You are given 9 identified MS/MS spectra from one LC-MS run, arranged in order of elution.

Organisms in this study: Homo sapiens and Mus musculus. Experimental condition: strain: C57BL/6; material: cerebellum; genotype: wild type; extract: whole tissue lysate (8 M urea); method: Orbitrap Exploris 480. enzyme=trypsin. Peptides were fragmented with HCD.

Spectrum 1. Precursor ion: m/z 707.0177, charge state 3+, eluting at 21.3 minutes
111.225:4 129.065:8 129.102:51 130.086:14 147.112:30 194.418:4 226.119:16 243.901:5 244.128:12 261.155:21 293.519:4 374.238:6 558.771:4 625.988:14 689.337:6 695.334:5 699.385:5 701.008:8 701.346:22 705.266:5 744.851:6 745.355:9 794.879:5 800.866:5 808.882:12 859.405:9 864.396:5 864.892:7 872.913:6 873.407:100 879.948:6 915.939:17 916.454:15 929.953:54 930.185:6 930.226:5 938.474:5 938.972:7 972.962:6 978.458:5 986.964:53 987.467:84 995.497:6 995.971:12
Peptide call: GADTSSADRQTRLEGAEINK
Assignment confidence: fairly confident, 90%
Other contenders: none
Precursor error: +0.5 ppm | Backbone bonds with an ion: 8 of 19
Assignments:
111.225 4 none
129.065 8 b2
129.102 51 y1-H2O
130.086 14 y1-NH3
147.112 30 y1
194.418 4 none
226.119 16 none
243.901 5 none
244.128 12 y2-NH3
261.155 21 y2
293.519 4 none
374.238 6 y3
558.771 4 none
625.988 14 y17 3+
689.337 6 none
695.334 5 none
699.385 5 none
701.008 8 prec-H2O 3+
701.346 22 prec-NH3 3+
705.266 5 b8
744.851 6 b14 2+
745.355 9 b14 2+ 13C
794.879 5 none
800.866 5 none
808.882 12 b16 2+
859.405 9 none
864.396 5 b17-H2O 2+
864.892 7 b17-NH3 2+
872.913 6 none
873.407 100 b17 2+
879.948 6 none
915.939 17 none
916.454 15 none
929.953 54 b18 2+
930.185 6 none
930.226 5 none
938.474 5 y17 2+
938.972 7 y17 2+ 13C
972.962 6 none
978.458 5 b19-NH3 2+
986.964 53 b19 2+
987.467 84 y18-NH3 2+
995.497 6 none
995.971 12 none

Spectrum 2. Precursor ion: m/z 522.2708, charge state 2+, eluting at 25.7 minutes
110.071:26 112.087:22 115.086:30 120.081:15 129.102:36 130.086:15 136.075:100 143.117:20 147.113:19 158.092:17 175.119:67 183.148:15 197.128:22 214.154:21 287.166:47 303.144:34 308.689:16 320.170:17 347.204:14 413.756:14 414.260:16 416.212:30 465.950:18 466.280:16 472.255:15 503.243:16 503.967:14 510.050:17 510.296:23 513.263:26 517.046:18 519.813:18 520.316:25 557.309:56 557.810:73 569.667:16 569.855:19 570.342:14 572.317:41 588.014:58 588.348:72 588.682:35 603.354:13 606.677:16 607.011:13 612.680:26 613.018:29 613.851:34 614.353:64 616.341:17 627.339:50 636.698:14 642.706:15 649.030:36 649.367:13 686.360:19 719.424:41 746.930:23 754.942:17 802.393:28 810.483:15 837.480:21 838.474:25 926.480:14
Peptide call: QIADLSPGDK
Assignment confidence: fairly confident, 90%
Other contenders: none
Precursor error: -2.3 ppm | Backbone bonds with an ion: 5 of 9
Assignments:
110.071 26 none
112.087 22 none
115.086 30 none
120.081 15 none
129.102 36 y1-H2O
130.086 15 y1-NH3
136.075 100 none
143.117 20 none
147.113 19 y1
158.092 17 none
175.119 67 none
183.148 15 none
197.128 22 none
214.154 21 a2
287.166 47 none
303.144 34 none
308.689 16 none
320.170 17 none
347.204 14 none
413.756 14 none
414.260 16 none
416.212 30 y4
465.950 18 none
466.280 16 none
472.255 15 none
503.243 16 y5
503.967 14 none
510.050 17 none
510.296 23 none
513.263 26 prec-H2O 2+
517.046 18 none
519.813 18 none
520.316 25 none
557.309 56 none
557.810 73 none
569.667 16 none
569.855 19 none
570.342 14 none
572.317 41 none
588.014 58 none
588.348 72 none
588.682 35 none
603.354 13 none
606.677 16 none
607.011 13 none
612.680 26 none
613.018 29 none
613.851 34 none
614.353 64 none
616.341 17 y6
627.339 50 none
636.698 14 none
642.706 15 none
649.030 36 none
649.367 13 none
686.360 19 none
719.424 41 none
746.930 23 none
754.942 17 none
802.393 28 y8
810.483 15 none
837.480 21 none
838.474 25 none
926.480 14 none

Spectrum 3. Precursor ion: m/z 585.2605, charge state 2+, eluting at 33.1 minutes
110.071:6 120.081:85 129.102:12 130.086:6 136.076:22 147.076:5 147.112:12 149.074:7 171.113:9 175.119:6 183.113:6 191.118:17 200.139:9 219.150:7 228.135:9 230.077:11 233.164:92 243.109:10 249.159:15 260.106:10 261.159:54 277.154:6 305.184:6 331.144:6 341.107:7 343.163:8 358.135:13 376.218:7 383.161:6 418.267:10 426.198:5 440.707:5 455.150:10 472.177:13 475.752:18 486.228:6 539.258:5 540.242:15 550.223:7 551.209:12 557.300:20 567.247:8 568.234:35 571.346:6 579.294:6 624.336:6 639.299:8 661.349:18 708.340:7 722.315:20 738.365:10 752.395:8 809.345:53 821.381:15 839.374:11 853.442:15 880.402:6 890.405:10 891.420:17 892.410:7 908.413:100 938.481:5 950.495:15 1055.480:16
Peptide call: MQAMEMVSSR
Assignment confidence: fairly confident, 90%
Other contenders: none
Precursor error: +2.2 ppm | Backbone bonds with an ion: 5 of 9
Assignments:
110.071 6 none
120.081 85 none
129.102 12 none
130.086 6 none
136.076 22 none
147.076 5 none
147.112 12 none
149.074 7 none
171.113 9 none
175.119 6 y1
183.113 6 none
191.118 17 none
200.139 9 none
219.150 7 none
228.135 9 none
230.077 11 none
233.164 92 none
243.109 10 none
249.159 15 none
260.106 10 b2
261.159 54 none
277.154 6 none
305.184 6 none
331.144 6 b3
341.107 7 none
343.163 8 none
358.135 13 none
376.218 7 none
383.161 6 none
418.267 10 none
426.198 5 none
440.707 5 none
455.150 10 none
472.177 13 none
475.752 18 none
486.228 6 none
539.258 5 none
540.242 15 none
550.223 7 none
551.209 12 none
557.300 20 none
567.247 8 none
568.234 35 none
571.346 6 none
579.294 6 y5
624.336 6 none
639.299 8 none
661.349 18 none
708.340 7 y6
722.315 20 none
738.365 10 none
752.395 8 none
809.345 53 none
821.381 15 none
839.374 11 y7
853.442 15 none
880.402 6 none
890.405 10 none
891.420 17 none
892.410 7 y8-H2O
908.413 100 none
938.481 5 none
950.495 15 none
1055.480 16 none
Probably co-isolated: AFPTQTAGTFK, 2+, precursor 584.80. Ions: y1 (147.112) | y6 (624.336) | y7 (752.395) | y8 (853.442) | y9 (950.495)

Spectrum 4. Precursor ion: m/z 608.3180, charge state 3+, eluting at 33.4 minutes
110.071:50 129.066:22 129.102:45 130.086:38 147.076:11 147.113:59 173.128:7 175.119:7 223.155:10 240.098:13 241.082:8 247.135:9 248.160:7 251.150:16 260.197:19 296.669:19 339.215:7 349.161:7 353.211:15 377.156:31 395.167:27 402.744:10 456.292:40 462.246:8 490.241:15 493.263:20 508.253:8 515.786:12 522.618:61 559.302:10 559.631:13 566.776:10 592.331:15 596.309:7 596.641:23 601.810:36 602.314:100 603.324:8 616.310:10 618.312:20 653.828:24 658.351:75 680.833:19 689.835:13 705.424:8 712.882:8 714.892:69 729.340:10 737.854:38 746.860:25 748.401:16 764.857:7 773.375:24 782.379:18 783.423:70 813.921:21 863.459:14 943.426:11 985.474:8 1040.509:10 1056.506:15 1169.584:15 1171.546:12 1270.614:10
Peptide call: EQHLLGDRNSVENALK
Assignment confidence: confident, 99%
Other contenders: none
Precursor error: -0.6 ppm | Backbone bonds with an ion: 9 of 15
Assignments:
110.071 50 imm(H)
129.066 22 none
129.102 45 y1-H2O
130.086 38 y1-NH3
147.076 11 none
147.113 59 y1
173.128 7 none
175.119 7 none
223.155 10 HL-CO internal
240.098 13 b2-H2O
241.082 8 b2-NH3
247.135 9 none
248.160 7 none
251.150 16 HL internal
260.197 19 y2
296.669 19 none
339.215 7 none
349.161 7 none
353.211 15 none
377.156 31 b3-H2O
395.167 27 b3
402.744 10 none
456.292 40 none
462.246 8 none
490.241 15 b4-H2O
493.263 20 none
508.253 8 b4
515.786 12 y9 2+
522.618 61 y14 3+
559.302 10 none
559.631 13 none
566.776 10 b10-H2O 2+
592.331 15 none
596.309 7 none
596.641 23 none
601.810 36 y11 2+
602.314 100 prec-H2O 3+
603.324 8 b5-H2O
616.310 10 b11-H2O 2+
618.312 20 none
653.828 24 none
658.351 75 y12 2+
680.833 19 b12-H2O 2+
689.835 13 b12 2+
705.424 8 none
712.882 8 none
714.892 69 y13 2+
729.340 10 none
737.854 38 b13-H2O 2+
746.860 25 b13 2+
748.401 16 none
764.857 7 none
773.375 24 b14-H2O 2+
782.379 18 b14 2+
783.423 70 y14 2+
813.921 21 none
863.459 14 none
943.426 11 none
985.474 8 none
1040.509 10 none
1056.506 15 none
1169.584 15 none
1171.546 12 none
1270.614 10 none

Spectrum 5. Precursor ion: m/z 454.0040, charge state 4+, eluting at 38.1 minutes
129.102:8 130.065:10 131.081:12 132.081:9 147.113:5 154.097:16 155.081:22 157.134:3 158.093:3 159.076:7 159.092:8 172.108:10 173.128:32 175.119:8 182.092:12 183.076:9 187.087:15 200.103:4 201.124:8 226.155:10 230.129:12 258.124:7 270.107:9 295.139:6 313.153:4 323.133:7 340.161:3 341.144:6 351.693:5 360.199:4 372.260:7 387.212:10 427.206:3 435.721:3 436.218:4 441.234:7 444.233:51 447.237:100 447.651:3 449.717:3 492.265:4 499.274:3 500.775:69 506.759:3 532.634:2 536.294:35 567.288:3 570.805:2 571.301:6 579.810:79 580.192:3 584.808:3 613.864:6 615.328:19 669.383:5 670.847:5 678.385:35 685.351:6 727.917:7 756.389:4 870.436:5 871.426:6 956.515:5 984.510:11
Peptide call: AWTVEQLRSEQLPKK
Assignment confidence: fairly confident, 90%
Other contenders: none
Precursor error: -1.4 ppm | Backbone bonds with an ion: 7 of 14
Assignments:
129.102 8 y1-H2O
130.065 10 none
131.081 12 none
132.081 9 none
147.113 5 y1
154.097 16 none
155.081 22 none
157.134 3 none
158.093 3 none
159.076 7 none
159.092 8 imm(W)
172.108 10 none
173.128 32 none
175.119 8 none
182.092 12 none
183.076 9 none
187.087 15 none
200.103 4 none
201.124 8 none
226.155 10 none
230.129 12 a2
258.124 7 b2
270.107 9 none
295.139 6 none
313.153 4 none
323.133 7 none
340.161 3 none
341.144 6 none
351.693 5 none
360.199 4 none
372.260 7 y3
387.212 10 none
427.206 3 none
435.721 3 none
436.218 4 none
441.234 7 none
444.233 51 none
447.237 100 none
447.651 3 none
449.717 3 none
492.265 4 none
499.274 3 none
500.775 69 none
506.759 3 none
532.634 2 none
536.294 35 none
567.288 3 none
570.805 2 none
571.301 6 none
579.810 79 none
580.192 3 none
584.808 3 none
613.864 6 y10 2+
615.328 19 none
669.383 5 y11-H2O 2+
670.847 5 none
678.385 35 y11 2+
685.351 6 none
727.917 7 y12 2+
756.389 4 none
870.436 5 none
871.426 6 none
956.515 5 none
984.510 11 b8

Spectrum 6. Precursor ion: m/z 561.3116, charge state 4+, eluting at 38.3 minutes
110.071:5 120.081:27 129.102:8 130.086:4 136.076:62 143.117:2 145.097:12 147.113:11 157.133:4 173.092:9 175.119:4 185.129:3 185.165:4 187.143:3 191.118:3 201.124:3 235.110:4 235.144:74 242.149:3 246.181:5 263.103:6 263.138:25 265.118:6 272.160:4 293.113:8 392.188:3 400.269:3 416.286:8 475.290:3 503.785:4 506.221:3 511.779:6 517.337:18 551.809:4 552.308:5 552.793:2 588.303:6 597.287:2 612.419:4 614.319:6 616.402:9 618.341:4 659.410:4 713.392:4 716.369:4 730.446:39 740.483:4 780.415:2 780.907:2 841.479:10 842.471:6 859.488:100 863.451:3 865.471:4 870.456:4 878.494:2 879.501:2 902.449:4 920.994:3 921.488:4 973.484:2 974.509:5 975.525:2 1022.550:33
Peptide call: TAVIQGIHTDHDTLQLVPRK
Assignment confidence: fairly confident, 90%
Other contenders: none
Precursor error: -2.5 ppm | Backbone bonds with an ion: 8 of 19
Assignments:
110.071 5 imm(H)
120.081 27 none
129.102 8 y1-H2O
130.086 4 y1-NH3
136.076 62 none
143.117 2 none
145.097 12 a2
147.113 11 y1
157.133 4 none
173.092 9 b2
175.119 4 none
185.129 3 none
185.165 4 none
187.143 3 none
191.118 3 none
201.124 3 none
235.110 4 none
235.144 74 none
242.149 3 none
246.181 5 none
263.103 6 none
263.138 25 none
265.118 6 none
272.160 4 b3
293.113 8 none
392.188 3 none
400.269 3 y3
416.286 8 none
475.290 3 none
503.785 4 none
506.221 3 none
511.779 6 none
517.337 18 none
551.809 4 none
552.308 5 b6-H2O
552.793 2 none
588.303 6 none
597.287 2 none
612.419 4 y5
614.319 6 none
616.402 9 none
618.341 4 none
659.410 4 none
713.392 4 none
716.369 4 none
730.446 39 none
740.483 4 y6
780.415 2 y13 2+
780.907 2 none
841.479 10 none
842.471 6 none
859.488 100 none
863.451 3 b16-H2O 2+
865.471 4 y15 2+
870.456 4 none
878.494 2 none
879.501 2 none
902.449 4 none
920.994 3 y16-NH3 2+
921.488 4 y16-NH3 2+ 13C
973.484 2 none
974.509 5 none
975.525 2 none
1022.550 33 none
Probably co-isolated: FDEAALSIQK, 2+, precursor 561.29. Ions: b2 (263.103) | y4 (475.290) | y6 (659.410) | y7 (730.446) | y8 (859.488) | y9 (974.509)

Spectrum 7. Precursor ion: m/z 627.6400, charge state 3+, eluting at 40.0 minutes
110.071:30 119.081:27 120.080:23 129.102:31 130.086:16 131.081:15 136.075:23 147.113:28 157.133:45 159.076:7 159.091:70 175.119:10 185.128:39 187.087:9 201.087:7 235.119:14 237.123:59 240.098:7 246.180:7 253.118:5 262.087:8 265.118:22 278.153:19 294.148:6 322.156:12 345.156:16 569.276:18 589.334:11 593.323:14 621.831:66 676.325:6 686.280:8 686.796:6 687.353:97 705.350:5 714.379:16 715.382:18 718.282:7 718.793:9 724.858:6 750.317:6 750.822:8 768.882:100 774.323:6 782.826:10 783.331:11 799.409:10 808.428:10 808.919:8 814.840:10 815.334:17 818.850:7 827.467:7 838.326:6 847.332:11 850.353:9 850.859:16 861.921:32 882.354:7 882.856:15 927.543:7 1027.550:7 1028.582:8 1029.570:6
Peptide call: SAWYMGPVTRQEAQTR
Assignment confidence: fairly confident, 90%
Other contenders: none
Precursor error: -0.9 ppm | Backbone bonds with an ion: 6 of 15
Assignments:
110.071 30 none
119.081 27 none
120.080 23 none
129.102 31 none
130.086 16 none
131.081 15 a2
136.075 23 imm(Y)
147.113 28 none
157.133 45 none
159.076 7 b2
159.091 70 imm(W)
175.119 10 y1
185.128 39 none
187.087 9 none
201.087 7 none
235.119 14 none
237.123 59 none
240.098 7 none
246.180 7 none
253.118 5 none
262.087 8 none
265.118 22 none
278.153 19 none
294.148 6 none
322.156 12 none
345.156 16 b3
569.276 18 none
589.334 11 none
593.323 14 y10 2+
621.831 66 y11 2+
676.325 6 none
686.280 8 none
686.796 6 none
687.353 97 y12 2+
705.350 5 none
714.379 16 none
715.382 18 none
718.282 7 none
718.793 9 none
724.858 6 none
750.317 6 none
750.822 8 none
768.882 100 y13 2+
774.323 6 none
782.826 10 none
783.331 11 none
799.409 10 none
808.428 10 none
808.919 8 none
814.840 10 none
815.334 17 none
818.850 7 none
827.467 7 none
838.326 6 none
847.332 11 none
850.353 9 none
850.859 16 none
861.921 32 y14 2+
882.354 7 none
882.856 15 none
927.543 7 none
1027.550 7 none
1028.582 8 none
1029.570 6 none

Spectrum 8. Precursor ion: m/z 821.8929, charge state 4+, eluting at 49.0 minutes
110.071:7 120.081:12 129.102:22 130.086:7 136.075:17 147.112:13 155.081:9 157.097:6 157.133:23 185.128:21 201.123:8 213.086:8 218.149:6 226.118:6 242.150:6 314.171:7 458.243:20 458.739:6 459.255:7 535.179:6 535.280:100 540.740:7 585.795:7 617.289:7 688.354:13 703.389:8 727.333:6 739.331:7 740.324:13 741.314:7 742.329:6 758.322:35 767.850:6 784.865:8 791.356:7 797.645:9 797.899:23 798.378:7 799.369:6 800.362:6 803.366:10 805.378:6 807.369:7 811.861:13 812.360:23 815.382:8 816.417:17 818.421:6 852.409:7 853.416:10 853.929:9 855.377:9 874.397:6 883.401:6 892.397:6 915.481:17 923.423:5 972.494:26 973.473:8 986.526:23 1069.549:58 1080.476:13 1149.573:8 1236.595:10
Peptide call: ALETMAEQTTDVVHSPSTDTTPGPDTEAALAK
Assignment confidence: fairly confident, 90%
Other contenders: none
Precursor error: +0.7 ppm | Backbone bonds with an ion: 13 of 31
Assignments:
110.071 7 imm(H)
120.081 12 none
129.102 22 y1-H2O
130.086 7 y1-NH3
136.075 17 none
147.112 13 y1
155.081 9 PG internal
157.097 6 none
157.133 23 a2
185.128 21 b2
201.123 8 y2-NH3
213.086 8 PD internal
218.149 6 y2
226.118 6 none
242.150 6 none
314.171 7 b3
458.243 20 y9 2+
458.739 6 none
459.255 7 none
535.179 6 none
535.280 100 y11 2+
540.740 7 none
585.795 7 y12 2+
617.289 7 b6
688.354 13 none
703.389 8 y7
727.333 6 none
739.331 7 none
740.324 13 none
741.314 7 none
742.329 6 none
758.322 35 none
767.850 6 none
784.865 8 none
791.356 7 none
797.645 9 none
797.899 23 none
798.378 7 b15-H2O 2+
799.369 6 none
800.362 6 none
803.366 10 none
805.378 6 none
807.369 7 b15 2+
811.861 13 none
812.360 23 none
815.382 8 none
816.417 17 none
818.421 6 y8
852.409 7 none
853.416 10 none
853.929 9 none
855.377 9 none
874.397 6 b8
883.401 6 none
892.397 6 none
915.481 17 y9
923.423 5 none
972.494 26 y10
973.473 8 none
986.526 23 none
1069.549 58 y11
1080.476 13 none
1149.573 8 none
1236.595 10 none

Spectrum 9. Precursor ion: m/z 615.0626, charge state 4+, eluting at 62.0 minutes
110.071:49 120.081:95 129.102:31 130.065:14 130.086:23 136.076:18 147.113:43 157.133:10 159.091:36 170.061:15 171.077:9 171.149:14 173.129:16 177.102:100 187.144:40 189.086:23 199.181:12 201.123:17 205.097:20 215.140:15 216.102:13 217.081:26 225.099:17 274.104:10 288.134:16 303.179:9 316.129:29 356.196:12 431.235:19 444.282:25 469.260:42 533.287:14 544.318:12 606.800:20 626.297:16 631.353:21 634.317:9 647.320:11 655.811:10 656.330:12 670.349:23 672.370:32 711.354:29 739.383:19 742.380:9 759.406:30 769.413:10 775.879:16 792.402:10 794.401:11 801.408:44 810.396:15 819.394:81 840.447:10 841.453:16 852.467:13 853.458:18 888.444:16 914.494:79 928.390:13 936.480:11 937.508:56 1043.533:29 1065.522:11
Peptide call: SELNRLQQEETQLEQSIQAGR
Assignment confidence: fairly confident, 90%
Other contenders: none
Precursor error: -1.7 ppm | Backbone bonds with an ion: 8 of 20
Assignments:
110.071 49 none
120.081 95 none
129.102 31 none
130.065 14 none
130.086 23 none
136.076 18 none
147.113 43 none
157.133 10 none
159.091 36 none
170.061 15 none
171.077 9 none
171.149 14 none
173.129 16 none
177.102 100 none
187.144 40 none
189.086 23 a2
199.181 12 none
201.123 17 none
205.097 20 none
215.140 15 none
216.102 13 none
217.081 26 b2
225.099 17 none
274.104 10 none
288.134 16 none
303.179 9 y3
316.129 29 none
356.196 12 none
431.235 19 y4
444.282 25 none
469.260 42 none
533.287 14 none
544.318 12 y5
606.800 20 none
626.297 16 none
631.353 21 y6
634.317 9 none
647.320 11 none
655.811 10 b11-H2O 2+
656.330 12 none
670.349 23 none
672.370 32 none
711.354 29 none
739.383 19 none
742.380 9 y7-NH3
759.406 30 y7
769.413 10 none
775.879 16 none
792.402 10 none
794.401 11 none
801.408 44 none
810.396 15 none
819.394 81 none
840.447 10 none
841.453 16 b7
852.467 13 none
853.458 18 none
888.444 16 y8
914.494 79 none
928.390 13 none
936.480 11 none
937.508 56 none
1043.533 29 none
1065.522 11 none